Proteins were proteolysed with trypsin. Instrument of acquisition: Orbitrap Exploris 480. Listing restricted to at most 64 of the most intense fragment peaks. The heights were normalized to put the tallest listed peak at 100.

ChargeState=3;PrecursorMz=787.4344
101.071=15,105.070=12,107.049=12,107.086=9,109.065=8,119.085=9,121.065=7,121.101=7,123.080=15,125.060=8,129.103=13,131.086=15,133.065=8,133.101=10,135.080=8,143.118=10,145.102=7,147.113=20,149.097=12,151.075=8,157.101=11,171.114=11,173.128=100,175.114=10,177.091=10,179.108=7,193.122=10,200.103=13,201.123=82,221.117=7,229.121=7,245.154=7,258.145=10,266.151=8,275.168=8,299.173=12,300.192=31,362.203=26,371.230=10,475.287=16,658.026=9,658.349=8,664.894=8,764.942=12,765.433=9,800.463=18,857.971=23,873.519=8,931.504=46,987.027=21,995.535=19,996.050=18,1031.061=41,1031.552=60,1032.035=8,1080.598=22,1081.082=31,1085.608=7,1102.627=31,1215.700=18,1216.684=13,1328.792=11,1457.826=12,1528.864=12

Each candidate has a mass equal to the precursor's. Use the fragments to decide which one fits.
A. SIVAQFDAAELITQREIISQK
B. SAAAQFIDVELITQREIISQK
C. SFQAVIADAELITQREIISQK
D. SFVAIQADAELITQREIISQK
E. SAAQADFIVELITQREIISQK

A, that is, SIVAQFDAAELITQREIISQK.

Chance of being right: 0.99
Fragment annotation: 101.071 imm Q, 129.103 y1-H2O, 143.118 int. VA-CO, 147.113 y1, 171.114 int. VA, 173.128 a2, 200.103 int. AQ, 201.123 b2, 258.145 y2-NH3, 275.168 y2, 299.173 int. VAQ, 300.192 b3, 362.203 y3, 371.230 b4, 475.287 y4, 664.894 y11++, 764.942 y13++, 800.463 y14++, 857.971 y15++, 873.519 y7, 931.504 y16++, 987.027 y17-NH3++, 995.535 y17++, 1031.061 y18++, 1080.598 y19++, 1085.608 y9-NH3, 1102.627 y9, 1215.700 y10, 1328.792 y11, 1457.826 y12, 1528.864 y13